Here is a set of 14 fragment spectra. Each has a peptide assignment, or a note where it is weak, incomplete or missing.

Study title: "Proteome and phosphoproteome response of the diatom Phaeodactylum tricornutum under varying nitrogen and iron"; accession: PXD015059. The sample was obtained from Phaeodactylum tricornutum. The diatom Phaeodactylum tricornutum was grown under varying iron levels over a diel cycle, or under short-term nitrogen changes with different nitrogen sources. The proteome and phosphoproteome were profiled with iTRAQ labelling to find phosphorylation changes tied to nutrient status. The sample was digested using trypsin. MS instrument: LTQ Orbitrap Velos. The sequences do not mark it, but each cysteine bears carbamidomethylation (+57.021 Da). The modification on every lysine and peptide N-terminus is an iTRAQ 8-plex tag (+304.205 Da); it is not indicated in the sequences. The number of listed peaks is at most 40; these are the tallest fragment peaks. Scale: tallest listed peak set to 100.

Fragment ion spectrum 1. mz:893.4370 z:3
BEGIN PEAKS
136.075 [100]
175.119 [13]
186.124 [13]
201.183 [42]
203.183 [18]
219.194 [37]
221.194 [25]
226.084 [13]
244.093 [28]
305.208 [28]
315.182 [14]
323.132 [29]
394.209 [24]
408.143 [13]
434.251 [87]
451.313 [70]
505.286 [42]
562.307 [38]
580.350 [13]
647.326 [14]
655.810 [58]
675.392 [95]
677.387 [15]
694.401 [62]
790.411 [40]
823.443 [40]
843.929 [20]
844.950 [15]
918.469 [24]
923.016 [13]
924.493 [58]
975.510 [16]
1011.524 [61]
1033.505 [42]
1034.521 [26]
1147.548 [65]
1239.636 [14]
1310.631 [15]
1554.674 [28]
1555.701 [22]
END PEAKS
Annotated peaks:
451.313 → y1
580.350 → y2
694.401 → y3
823.443 → y4
924.493 → y5
1011.524 → y6
1239.636 → y8
434.251 → b1
505.286 → b2
562.307 → b3
675.392 → b4
790.411 → b5
918.469 → b6
1033.505 → b7
1147.548 → b8
1310.631 → b9
1554.674 → b11
677.387 → y3-NH3
244.093 → internal DQ
136.075 → Imm-Y
305.208 → intact tag
Possible identities:
#1 EAGIDQDNYEDLSTENEK (confidence 99%)
Precursor mass error: +2.8 ppm
Matched intensity: 69%
Source protein: aspartate--tRNA ligase (PTTT1_LOCUS7921, A0A8J9TF93)

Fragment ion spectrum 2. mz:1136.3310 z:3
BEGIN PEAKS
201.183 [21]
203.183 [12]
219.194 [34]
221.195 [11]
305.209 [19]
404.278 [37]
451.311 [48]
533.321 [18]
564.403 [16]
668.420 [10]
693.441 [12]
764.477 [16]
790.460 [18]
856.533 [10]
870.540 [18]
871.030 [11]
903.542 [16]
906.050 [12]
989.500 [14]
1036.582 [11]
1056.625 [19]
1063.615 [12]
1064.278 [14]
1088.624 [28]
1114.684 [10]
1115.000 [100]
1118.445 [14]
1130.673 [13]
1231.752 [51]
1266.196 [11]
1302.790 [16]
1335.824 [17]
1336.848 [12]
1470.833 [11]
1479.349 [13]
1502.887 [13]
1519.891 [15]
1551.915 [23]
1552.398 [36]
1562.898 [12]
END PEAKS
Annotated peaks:
451.311 → y1
564.403 → y2
693.441 → y3
764.477 → y4
1231.752 → y9
1302.790 → y10
1036.582 → y17++
404.278 → b1
533.321 → b2
790.460 → b5
903.542 → b6
1335.824 → b7
668.420 → b7++
870.540 → b11++
906.050 → b12++
1088.624 → b15++
1115.000 → precursor-CH4SO+++
1130.673 → precursor-NH3+++
305.209 → intact tag
Possible identities:
#1 VETGVIKPGIHAM(ox)FAPSGIIAEIK (confidence 99%)
Precursor mass error: -3.4 ppm
Matched intensity: 59%
Source protein: Elongation factor 1 alpha (Q5EUA2)

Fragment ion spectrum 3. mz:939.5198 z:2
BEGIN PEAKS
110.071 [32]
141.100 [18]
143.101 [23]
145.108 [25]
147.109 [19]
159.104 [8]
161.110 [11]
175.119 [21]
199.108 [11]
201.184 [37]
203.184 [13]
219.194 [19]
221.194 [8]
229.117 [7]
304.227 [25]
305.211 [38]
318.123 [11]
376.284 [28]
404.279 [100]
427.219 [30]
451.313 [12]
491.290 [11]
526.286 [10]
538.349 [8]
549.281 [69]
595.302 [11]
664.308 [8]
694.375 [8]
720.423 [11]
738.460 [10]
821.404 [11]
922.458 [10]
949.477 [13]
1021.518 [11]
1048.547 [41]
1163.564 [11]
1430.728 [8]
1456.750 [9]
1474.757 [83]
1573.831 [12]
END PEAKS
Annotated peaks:
175.119 → y1
549.281 → y4
664.308 → y5
949.477 → y8
1048.547 → y9
1163.564 → y10
1474.757 → y13
404.279 → b1
318.123 → y2-NH3
1456.750 → y13-H2O
376.284 → a1
199.108 → internal PT
229.117 → internal ID
427.219 → internal PTID
526.286 → internal PTIDV
305.211 → intact tag
Possible identities:
#1 VPTIDVSVVDLTCR (confidence 99%)
Precursor mass error: +0.8 ppm
Matched intensity: 58%
Source protein: Triosephosphate isomerase/glyceraldehyde-3-phosphate dehydrogenase (TPI-GapC3, Q9LE93)

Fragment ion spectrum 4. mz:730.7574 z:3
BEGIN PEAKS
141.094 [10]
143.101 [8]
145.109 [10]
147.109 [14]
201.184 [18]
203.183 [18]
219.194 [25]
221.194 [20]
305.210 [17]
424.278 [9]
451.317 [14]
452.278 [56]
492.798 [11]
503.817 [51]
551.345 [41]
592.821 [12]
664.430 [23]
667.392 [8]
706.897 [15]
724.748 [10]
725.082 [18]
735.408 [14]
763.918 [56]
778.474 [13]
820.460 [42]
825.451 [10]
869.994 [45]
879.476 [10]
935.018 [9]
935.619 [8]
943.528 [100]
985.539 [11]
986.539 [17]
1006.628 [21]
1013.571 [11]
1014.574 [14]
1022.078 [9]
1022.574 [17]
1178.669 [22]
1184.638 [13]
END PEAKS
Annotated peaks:
451.317 → y1
1006.628 → y7
503.817 → y7++
1178.669 → y9
706.897 → y11++
735.408 → y12++
820.460 → y14++
869.994 → y15++
452.278 → b1
551.345 → b2
664.430 → b3
778.474 → b5
1184.638 → b9
592.821 → b9++
763.918 → b13++
724.748 → precursor-H2O+++
725.082 → precursor-NH3+++
305.210 → intact tag
Possible identities:
#1 FVIGGPHGDAGLTGRK (confidence 99%)
Precursor mass error: -1.2 ppm
Matched intensity: 57%
Source protein: S-adenosylmethionine synthase (PHATRDRAFT_bd913, B7S466)

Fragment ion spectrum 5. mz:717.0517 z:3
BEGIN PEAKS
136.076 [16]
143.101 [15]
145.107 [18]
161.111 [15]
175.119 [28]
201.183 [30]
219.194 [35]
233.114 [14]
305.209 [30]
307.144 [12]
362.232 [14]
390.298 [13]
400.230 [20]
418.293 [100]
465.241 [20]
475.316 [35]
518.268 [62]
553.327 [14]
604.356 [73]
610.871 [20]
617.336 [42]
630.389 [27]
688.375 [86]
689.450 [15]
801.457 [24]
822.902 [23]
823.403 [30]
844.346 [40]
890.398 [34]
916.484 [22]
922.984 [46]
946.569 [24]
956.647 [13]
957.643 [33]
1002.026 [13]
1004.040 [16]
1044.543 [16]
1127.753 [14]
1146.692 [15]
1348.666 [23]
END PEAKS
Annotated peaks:
175.119 → y1
400.230 → y4
946.569 → y7
1146.692 → y9
630.389 → y10++
465.241 → b1
890.398 → b4
136.076 → Imm-Y
Possible identities:
#1 CYFDISIGGKPAGR (confidence 90%)
Precursor mass error: -12.9 ppm
Matched intensity: 16%
Source protein: Peptidyl-prolyl cis-trans isomerase (PHATRDRAFT_43152, B7FQT3)

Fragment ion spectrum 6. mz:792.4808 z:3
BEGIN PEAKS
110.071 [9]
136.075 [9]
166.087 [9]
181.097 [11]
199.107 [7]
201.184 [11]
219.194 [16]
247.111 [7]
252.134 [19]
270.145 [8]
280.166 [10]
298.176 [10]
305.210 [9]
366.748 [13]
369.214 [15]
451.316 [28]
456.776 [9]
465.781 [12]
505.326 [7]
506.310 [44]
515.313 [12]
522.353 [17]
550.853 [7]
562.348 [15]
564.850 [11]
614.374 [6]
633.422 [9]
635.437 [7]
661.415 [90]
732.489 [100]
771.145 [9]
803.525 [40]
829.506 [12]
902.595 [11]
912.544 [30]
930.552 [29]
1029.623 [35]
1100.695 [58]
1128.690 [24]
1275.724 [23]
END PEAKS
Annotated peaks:
451.316 → y1
522.353 → y2
635.437 → y3
732.489 → y4
366.748 → y4++
803.525 → y5
902.595 → y6
1100.695 → y8
550.853 → y8++
505.326 → b2
562.348 → b3
661.415 → b4
829.506 → b6
930.552 → b7
1029.623 → b8
1128.690 → b9
1275.724 → b10
912.544 → b7-H2O
633.422 → a4
771.145 → precursor-CH4SO+++
181.097 → internal PT-H2O
199.107 → internal PT
247.111 → internal VM(ox)
252.134 → internal PAT-H2O
270.145 → internal PAT
280.166 → internal PTV-H2O
298.176 → internal PTV
369.214 → internal VPAT
305.210 → intact tag
Possible identities:
#1 SLGVPATVVM(ox)PTVAPLAK (confidence 99%)
Precursor mass error: +3.6 ppm
Matched intensity: 82%
Source protein: Tryptophan synthase beta chain-like PALP domain-containing protein (PHATRDRAFT_19518, B7FV67)

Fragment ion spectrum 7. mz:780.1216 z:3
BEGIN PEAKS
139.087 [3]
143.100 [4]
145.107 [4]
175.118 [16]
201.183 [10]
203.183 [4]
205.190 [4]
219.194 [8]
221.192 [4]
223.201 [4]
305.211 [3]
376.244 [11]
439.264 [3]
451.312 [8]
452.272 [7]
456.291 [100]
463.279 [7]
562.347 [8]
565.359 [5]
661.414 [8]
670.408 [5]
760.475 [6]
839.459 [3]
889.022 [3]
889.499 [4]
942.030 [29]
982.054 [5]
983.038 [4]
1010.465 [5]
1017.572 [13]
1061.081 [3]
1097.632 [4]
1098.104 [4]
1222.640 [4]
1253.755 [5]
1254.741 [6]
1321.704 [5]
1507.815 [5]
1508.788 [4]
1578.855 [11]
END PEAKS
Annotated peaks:
175.118 → y1
456.291 → y4
1578.855 → y15
839.459 → y16++
982.054 → y19++
376.244 → b1
463.279 → b2
562.347 → b3
661.414 → b4
760.475 → b5
942.030 → b16++
439.264 → y4-NH3
1017.572 → b18-NH3++
305.211 → intact tag
Possible identities:
#1 ASVVVIGATNRPNAIDPALR (confidence 90%)
Precursor mass error: -0.2 ppm
Matched intensity: 63%
Source protein: Cell division cycle protein 48 (hCdc48, B5Y3R0)

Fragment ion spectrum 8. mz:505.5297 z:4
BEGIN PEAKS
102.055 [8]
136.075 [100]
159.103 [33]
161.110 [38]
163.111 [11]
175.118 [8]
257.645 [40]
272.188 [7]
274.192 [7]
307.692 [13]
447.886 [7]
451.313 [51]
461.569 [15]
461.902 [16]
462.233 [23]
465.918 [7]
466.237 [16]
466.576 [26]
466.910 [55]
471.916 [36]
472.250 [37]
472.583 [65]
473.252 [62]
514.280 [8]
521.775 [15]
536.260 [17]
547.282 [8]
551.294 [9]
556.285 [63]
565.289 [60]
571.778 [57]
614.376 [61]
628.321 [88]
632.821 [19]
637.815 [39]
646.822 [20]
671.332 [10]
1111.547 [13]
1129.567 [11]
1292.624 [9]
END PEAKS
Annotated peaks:
451.313 → y1
614.376 → y2
307.692 → y2++
521.775 → b6++
1129.567 → b7
565.289 → b7++
1292.624 → b8
646.822 → b8++
1111.547 → b7-H2O
556.285 → b7-H2O++
637.815 → b8-H2O++
102.055 → Imm-E
136.075 → Imm-Y
Possible identities:
#1 RTETYSSYIYK (confidence 99%)
Precursor mass error: -1.8 ppm
Matched intensity: 39%
Source protein: Histone H2B (PTTT1_LOCUS53514, A0A8J9X8R4)

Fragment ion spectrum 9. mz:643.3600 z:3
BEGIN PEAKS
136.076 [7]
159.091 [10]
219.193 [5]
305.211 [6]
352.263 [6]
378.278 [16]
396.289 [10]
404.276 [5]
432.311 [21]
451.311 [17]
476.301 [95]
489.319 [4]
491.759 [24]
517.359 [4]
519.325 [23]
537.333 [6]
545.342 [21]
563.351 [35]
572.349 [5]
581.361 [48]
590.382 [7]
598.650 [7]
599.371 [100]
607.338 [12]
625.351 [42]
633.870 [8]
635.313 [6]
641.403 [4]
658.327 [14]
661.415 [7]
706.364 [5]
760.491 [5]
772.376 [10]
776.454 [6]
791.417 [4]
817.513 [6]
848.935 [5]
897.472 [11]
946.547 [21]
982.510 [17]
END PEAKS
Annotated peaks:
658.327 → y5
772.376 → y6
982.510 → y8
491.759 → y8++
706.364 → y13++
404.276 → b1
517.359 → b2
661.415 → b4
760.491 → b5
817.513 → b6
946.547 → b7
159.091 → Imm-W
305.211 → intact tag
Possible identities:
#1 VLGSVGEPINPEAWR (confidence 99%)
Precursor mass error: +5.8 ppm
Matched intensity: 20%
Source protein: Acetyl-coenzyme A synthetase (PHATRDRAFT_bd645, B7S3P0)

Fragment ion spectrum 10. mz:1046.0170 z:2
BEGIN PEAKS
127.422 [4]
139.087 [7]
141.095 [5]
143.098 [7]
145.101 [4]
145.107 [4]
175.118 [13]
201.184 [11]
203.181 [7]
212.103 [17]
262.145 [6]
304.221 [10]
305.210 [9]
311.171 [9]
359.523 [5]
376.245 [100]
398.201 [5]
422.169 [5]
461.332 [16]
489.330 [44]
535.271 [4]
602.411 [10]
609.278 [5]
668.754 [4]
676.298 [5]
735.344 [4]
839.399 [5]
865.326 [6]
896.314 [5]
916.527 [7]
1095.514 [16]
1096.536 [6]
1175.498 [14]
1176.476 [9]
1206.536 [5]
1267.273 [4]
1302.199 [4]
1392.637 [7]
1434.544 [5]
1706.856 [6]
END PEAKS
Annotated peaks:
175.118 → y1
262.145 → y2
535.271 → y4
865.326 → y6
1175.498 → y9
376.245 → b1
489.330 → b2
602.411 → b3
916.527 → b6
461.332 → a2
212.103 → internal PN
311.171 → internal PNV
398.201 → internal PNVS
305.210 → intact tag
Possible identities:
#1 ALIQGEPNVSY(ph)ICSR (confidence 55%)
#2 ALIQGEPNVS(ph)YICSR (confidence 40%)
Same sequence; the site is what is uncertain.
Source protein: Protein kinase domain-containing protein (PTTT1_LOCUS14662, A0A8J9X389)

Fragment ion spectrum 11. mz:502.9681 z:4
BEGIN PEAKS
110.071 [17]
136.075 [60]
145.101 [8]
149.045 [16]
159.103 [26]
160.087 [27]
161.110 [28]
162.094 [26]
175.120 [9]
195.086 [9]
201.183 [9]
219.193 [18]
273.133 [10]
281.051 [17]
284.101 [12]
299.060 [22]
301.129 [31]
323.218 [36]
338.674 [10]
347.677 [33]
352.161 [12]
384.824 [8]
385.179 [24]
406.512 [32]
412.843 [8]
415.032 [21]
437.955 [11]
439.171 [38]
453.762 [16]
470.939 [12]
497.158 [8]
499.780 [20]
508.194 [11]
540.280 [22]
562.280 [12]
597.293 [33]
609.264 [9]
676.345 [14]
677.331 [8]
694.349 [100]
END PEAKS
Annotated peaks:
175.120 → y1
540.280 → y4
597.293 → y5
694.349 → y6
347.677 → y6++
439.171 → b8+++
676.345 → y6-H2O
677.331 → y6-NH3
338.674 → y6-H2O++
609.264 → b8-H3PO4++
195.086 → internal HG
110.071 → Imm-H
136.075 → Imm-Y
Possible identities:
#1 YHGHS(ph)M(ox)SDPGTTYR (confidence 45%)
#2 YHGHSM(ox)S(ph)DPGTTYR (confidence 35%)
#3 Y(ph)HGHSM(ox)SDPGTTYR (confidence 10%)
Same sequence; the site is what is uncertain.
Source protein: Dehydrogenase E1 component domain-containing protein (PTTT1_LOCUS30475, A0A8J9T6E4)

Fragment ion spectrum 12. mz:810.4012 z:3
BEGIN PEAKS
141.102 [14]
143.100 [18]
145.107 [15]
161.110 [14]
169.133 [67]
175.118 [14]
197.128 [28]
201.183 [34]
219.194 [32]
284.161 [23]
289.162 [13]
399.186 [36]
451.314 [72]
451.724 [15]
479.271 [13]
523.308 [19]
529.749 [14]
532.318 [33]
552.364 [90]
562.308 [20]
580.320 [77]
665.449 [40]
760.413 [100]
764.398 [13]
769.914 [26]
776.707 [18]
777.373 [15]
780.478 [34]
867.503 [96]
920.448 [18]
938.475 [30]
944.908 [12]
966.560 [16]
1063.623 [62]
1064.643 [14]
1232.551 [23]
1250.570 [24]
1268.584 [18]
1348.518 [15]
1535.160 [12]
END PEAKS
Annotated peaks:
451.314 → y1
552.364 → y2
665.449 → y3
780.478 → y4
867.503 → y5
966.560 → y6
1063.623 → y7
532.318 → y7++
479.271 → b2
580.320 → b3
764.398 → b5
938.475 → b7
523.308 → y7-H2O++
562.308 → b3-H2O
920.448 → b7-H2O
1268.584 → b11-H3PO4
169.133 → internal PV-CO
197.128 → internal PV
284.161 → internal PVS
399.186 → internal PVSD
Possible identities:
#1 SSTPSSSSSSS(ph)PVSDLTK (confidence 30%)
#2 SSTPSSSSS(ph)SSPVSDLTK (confidence 25%)
#3 SSTPSSSSSS(ph)SPVSDLTK (confidence 15%)
#4 SSTPSSSS(ph)SSSPVSDLTK (confidence 10%)
Same sequence; the site is what is uncertain.
Source protein: Protein-S-isoprenylcysteine O-methyltransferase (PTTT1_LOCUS21258, A0A8J9X3M7)

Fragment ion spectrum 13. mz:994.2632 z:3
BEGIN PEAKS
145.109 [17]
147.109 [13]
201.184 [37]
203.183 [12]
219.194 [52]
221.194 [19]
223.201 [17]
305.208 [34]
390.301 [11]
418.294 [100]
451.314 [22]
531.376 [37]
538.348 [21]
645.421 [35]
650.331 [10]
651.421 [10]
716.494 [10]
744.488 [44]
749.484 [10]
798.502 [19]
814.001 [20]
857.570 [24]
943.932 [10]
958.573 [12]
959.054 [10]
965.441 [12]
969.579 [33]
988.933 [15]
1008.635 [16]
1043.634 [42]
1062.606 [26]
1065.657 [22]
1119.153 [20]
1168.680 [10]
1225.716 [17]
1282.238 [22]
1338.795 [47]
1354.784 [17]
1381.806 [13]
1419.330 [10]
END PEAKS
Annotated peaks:
451.314 → y1
538.348 → y2
798.502 → y4
1008.635 → y6
1065.657 → y7
749.484 → y8++
814.001 → y9++
969.579 → y12++
1062.606 → y14++
1119.153 → y15++
1168.680 → y16++
1225.716 → y17++
1282.238 → y18++
418.294 → b1
531.376 → b2
645.421 → b3
744.488 → b4
857.570 → b5
1043.634 → b7
1354.784 → b10
958.573 → b12++
390.301 → a1
716.494 → a4
Possible identities:
#1 IINVIGEPVDEKGPIFLSK (confidence 99%)
Precursor mass error: -3.3 ppm
Matched intensity: 64%
Source protein: ATP synthase subunit beta (atpB, B7FS46)

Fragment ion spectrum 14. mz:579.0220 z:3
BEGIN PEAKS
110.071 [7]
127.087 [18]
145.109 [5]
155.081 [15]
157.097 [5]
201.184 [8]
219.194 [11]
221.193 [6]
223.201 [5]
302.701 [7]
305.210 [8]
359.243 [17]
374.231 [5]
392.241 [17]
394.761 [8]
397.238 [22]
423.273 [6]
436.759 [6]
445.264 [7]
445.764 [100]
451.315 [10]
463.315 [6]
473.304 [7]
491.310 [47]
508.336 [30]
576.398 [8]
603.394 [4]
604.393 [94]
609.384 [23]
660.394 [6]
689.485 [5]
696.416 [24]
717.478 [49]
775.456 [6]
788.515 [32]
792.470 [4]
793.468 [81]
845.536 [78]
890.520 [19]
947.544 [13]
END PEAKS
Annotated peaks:
451.315 → y1
508.336 → y2
609.384 → y3
696.416 → y4
793.468 → y5
397.238 → y5++
890.520 → y6
445.764 → y6++
947.544 → y7
392.241 → b1
491.310 → b2
604.393 → b3
717.478 → b4
788.515 → b5
845.536 → b6
775.456 → y5-H2O
436.759 → y6-H2O++
473.304 → b2-H2O
463.315 → a2
576.398 → a3
689.485 → a4
127.087 → internal GP-CO
155.081 → internal GP
305.210 → intact tag
Possible identities:
#1 SVLLAGPPSTGK (confidence 99%)
Precursor mass error: -3.4 ppm
Matched intensity: 87%
Source protein: RuvB-like helicase (PTTT1_LOCUS46069, A0A8J9TL99)